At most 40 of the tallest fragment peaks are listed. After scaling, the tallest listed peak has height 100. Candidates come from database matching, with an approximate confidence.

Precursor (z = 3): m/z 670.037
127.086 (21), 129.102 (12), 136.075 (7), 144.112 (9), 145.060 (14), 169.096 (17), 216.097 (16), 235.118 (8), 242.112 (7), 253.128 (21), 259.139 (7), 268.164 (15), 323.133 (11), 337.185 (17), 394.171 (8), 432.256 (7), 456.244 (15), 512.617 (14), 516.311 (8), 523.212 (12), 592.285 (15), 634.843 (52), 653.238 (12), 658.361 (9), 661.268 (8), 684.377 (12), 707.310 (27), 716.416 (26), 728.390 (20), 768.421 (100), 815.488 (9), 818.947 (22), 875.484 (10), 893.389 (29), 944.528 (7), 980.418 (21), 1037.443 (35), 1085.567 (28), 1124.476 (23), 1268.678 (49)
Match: K[Carbamyl]SLTPAVPVESKPDKPSGK
Conf.: 40%
Annotation: y_1-H2O 129.10, a_1 144.11, internal-SG 145.06, internal-PA 169.10, b_2-NH3 242.11, b_2 259.14, internal-PAV 268.16, b_4-NH3 456.24, y_5 516.31, y_12²⁺ 634.84, y_13²⁺ 684.38, y_7 728.39, y_15²⁺ 768.42, y_16²⁺ 818.95, y_17²⁺ 875.48, y_12 1268.68

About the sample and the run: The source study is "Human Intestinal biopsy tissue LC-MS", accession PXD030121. Taxon: Homo sapiens. Experimental condition: material: colon biopsy tissue; clinical group: severe ulcerative colitis; treatment: none (no infliximab history). enzyme=trypsin. The mass spectrometer used was Orbitrap Exploris 480, with HCD as the fragmentation method.